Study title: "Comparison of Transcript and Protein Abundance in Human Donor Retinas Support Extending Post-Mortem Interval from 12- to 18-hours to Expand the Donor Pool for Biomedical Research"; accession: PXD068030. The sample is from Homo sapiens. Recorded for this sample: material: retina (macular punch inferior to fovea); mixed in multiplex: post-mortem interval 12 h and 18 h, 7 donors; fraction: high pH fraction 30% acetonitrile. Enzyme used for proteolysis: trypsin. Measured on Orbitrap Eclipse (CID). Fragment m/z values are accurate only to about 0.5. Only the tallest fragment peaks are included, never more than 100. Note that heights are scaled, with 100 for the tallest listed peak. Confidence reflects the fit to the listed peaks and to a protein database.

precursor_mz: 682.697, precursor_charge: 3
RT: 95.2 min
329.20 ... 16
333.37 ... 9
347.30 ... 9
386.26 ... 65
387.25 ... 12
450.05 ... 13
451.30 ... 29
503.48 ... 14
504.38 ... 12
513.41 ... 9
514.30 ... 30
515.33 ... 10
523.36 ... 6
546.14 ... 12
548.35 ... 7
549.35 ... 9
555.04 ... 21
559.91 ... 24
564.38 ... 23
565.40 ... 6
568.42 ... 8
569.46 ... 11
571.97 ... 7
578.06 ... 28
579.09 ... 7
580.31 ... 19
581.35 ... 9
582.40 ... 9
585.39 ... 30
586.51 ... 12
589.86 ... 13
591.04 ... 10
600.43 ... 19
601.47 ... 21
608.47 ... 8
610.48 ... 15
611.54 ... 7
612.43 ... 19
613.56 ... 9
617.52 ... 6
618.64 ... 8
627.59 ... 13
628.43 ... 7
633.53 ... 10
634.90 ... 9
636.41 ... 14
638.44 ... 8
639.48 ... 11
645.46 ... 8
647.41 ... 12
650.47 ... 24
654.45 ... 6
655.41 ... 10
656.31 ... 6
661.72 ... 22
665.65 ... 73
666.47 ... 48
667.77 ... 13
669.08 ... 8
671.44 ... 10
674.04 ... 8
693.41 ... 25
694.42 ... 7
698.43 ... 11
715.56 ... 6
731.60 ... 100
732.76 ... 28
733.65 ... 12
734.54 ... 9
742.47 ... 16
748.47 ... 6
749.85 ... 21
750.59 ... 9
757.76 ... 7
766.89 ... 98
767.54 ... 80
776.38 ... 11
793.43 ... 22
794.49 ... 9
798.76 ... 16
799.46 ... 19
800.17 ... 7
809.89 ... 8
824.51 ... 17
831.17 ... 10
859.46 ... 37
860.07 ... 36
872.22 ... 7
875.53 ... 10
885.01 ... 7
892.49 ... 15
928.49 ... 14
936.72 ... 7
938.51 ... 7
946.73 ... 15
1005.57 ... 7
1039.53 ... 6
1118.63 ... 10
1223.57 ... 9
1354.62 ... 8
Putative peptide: (tmtpro)-WWAQEITELAQGPGR
Confidence in the match: probable, 90%
Mods: a TMTpro tag on the N-terminus; Chemical formula: C87[13C]7H141N23[15N]2O26; Share of listed intensity explained: 29%; Bonds covered: 10 of 14; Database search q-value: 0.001; Source protein: Phospholipase D2 (PLD2, O14939); Stretches of unproven order: W1-A3, Q4-E5, P13-G14
Annotation: y3 at 329.20; y4 at 386.26; y4 M+1 at 387.25; y5 at 514.30; y5 M+1 at 515.33; y6 at 585.39; y6 M+1 at 586.51; b7(2+) at 610.48; y7 at 698.43; b9(2+) at 731.60; b3 at 748.47; b10(2+) at 766.89; b11(2+) at 831.17; b12(2+) at 859.46; y9 at 928.49; b14(2+) at 936.72; b5 at 1005.57; b6 at 1118.63